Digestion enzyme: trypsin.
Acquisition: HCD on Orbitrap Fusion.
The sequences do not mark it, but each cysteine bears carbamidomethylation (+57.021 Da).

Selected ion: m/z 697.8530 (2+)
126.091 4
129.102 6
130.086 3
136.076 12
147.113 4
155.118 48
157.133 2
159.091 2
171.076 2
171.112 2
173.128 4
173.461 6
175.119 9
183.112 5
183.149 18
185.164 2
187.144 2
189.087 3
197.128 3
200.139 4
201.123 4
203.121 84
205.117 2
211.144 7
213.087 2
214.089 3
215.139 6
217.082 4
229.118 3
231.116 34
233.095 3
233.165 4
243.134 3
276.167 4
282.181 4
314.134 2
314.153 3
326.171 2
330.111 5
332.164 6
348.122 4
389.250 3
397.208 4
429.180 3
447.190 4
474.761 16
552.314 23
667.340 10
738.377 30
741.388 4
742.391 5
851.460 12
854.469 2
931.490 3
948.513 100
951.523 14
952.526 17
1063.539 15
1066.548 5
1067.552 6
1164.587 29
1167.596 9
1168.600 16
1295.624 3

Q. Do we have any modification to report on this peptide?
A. Negative.

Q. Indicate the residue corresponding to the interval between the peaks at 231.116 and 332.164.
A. Here the gap is 101.048, a match for threonine (T) with its residue mass of 101.048.

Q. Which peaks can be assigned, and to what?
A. 175.119: y1, 276.167: y2, 389.250: y3, 552.314: y4, 667.340: y5, 738.377: y6, 851.460: y7, 948.513: y8, 474.761: y8 2+, 1063.539: y9, 1164.587: y10, 1295.624: y11, 231.116: b2, 332.164: b3, 447.190: b4, 931.490: y8-NH3, 314.153: b3-H2O, 429.180: b4-H2O, 203.121: a2, 183.149: internal-PI-CO, 187.144: internal-LT-CO, 189.087: internal-TD-CO, 197.128: internal-LT-H2O, 211.144: internal-PI, 213.087: internal-DP, 215.139: internal-LT, 217.082: internal-TD, 233.095: internal-MT, 282.181: internal-PIA, 314.134: internal-TDP, 326.171: internal-DPI, 330.111: internal-MTD-H2O, 348.122: internal-MTD, 397.208: internal-DPIA, 136.076: immonium Y

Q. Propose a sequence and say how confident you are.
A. VMTDPIADYLTR
Posterior probability: 95%
Not ruled out: MVTDPIADYLTR (confidence 5%)

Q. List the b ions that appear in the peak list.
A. b2, b3 and b4.

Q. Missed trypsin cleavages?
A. None present.

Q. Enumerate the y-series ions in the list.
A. y1, y2, y3, y4, y5, y6, y7, y8, y9, y10 and y11.

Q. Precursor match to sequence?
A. The error is +0.2 ppm relative to the theoretical m/z of 697.8529.